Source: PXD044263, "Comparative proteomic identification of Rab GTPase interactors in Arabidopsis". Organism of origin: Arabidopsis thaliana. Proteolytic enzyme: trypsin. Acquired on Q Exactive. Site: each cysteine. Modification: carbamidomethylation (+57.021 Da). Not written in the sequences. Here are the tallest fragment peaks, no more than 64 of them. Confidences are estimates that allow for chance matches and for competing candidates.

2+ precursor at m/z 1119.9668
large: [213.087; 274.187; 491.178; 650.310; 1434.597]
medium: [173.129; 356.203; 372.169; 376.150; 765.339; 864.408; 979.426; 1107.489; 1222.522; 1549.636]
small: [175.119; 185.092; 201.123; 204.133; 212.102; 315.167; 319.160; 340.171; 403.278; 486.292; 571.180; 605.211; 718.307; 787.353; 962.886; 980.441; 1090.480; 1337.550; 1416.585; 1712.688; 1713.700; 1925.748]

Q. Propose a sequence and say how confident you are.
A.
1. SLNPDYDPDDQDVDSSSDVR: almost certain

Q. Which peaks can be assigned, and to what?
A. [(173.129, "a2"), (175.119, "y1"), (185.092, "internal PD-CO"), (201.123, "b2"), (212.102, "internal NP"), (213.087, "internal PD"), (274.187, "y2"), (315.167, "b3"), (376.150, "internal PDY"), (491.178, "internal PDYD"), (650.310, "y6"), (765.339, "y7"), (864.408, "y8"), (962.886, "y17^2+"), (979.426, "y9"), (1107.489, "y10"), (1222.522, "y11"), (1337.550, "y12"), (1416.585, "y13-H2O"), (1434.597, "y13"), (1549.636, "y14"), (1712.688, "y15"), (1713.700, "y15 13C")]

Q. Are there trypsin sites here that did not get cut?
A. Zero.